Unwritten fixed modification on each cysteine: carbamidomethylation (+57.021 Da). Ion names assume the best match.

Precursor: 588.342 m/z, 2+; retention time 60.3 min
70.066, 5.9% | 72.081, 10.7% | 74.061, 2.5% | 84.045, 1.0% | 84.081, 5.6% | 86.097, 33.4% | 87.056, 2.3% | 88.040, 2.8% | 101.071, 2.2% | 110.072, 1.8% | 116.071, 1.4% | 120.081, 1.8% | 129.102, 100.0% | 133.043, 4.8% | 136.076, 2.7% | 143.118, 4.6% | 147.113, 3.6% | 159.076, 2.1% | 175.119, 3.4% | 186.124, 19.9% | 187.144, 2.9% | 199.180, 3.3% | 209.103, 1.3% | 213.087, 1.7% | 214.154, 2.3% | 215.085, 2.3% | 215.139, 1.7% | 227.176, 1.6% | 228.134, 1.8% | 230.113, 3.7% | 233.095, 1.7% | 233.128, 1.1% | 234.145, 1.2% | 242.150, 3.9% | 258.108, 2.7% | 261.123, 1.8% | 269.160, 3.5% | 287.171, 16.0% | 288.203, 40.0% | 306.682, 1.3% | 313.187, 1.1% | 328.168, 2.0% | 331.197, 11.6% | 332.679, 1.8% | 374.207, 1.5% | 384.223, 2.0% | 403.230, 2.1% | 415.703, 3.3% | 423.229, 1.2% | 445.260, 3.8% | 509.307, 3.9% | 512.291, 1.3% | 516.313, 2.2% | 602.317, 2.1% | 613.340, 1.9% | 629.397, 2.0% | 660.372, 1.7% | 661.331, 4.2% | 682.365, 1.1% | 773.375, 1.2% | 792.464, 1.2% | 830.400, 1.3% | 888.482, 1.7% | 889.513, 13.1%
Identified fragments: 70.066: immonium P, 74.061: a1, 84.081: immonium K-NH3, 86.097: immonium L/I, 88.040: immonium D, 136.076: immonium Y, 159.076: b2, 175.119: y1, 269.160: b3-H2O, 287.171: b3, 288.203: y2, 374.207: internal PYI, 384.223: b4, 403.230: y3, 445.260: y7²⁺, 509.307: y8²⁺, 516.313: y4, 602.317: internal PYILD, 629.397: y5, 660.372: b6, 792.464: y6, 888.482: b8, 889.513: y7
Top hit: TGKPYILDLR 99%
Modifications: none; Theoretical neutral mass: 1174.6710 Da; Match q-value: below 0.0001; Measured neutral mass: 1174.669 Da; Order taken from the database: T1-G2

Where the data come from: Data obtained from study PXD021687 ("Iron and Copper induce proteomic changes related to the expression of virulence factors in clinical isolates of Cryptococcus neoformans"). Organism(s): Cryptococcus neoformans VNI. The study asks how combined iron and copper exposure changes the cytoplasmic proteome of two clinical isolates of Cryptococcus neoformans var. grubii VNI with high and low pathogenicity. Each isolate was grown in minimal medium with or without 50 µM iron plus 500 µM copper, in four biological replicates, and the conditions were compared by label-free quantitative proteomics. Experimental condition: strain: clinical isolate 2807 (VNI); material: cytoplasmic protein extract of yeast cells; medium: minimal medium. Protease used: trypsin. The measurements were made on Q Exactive HF.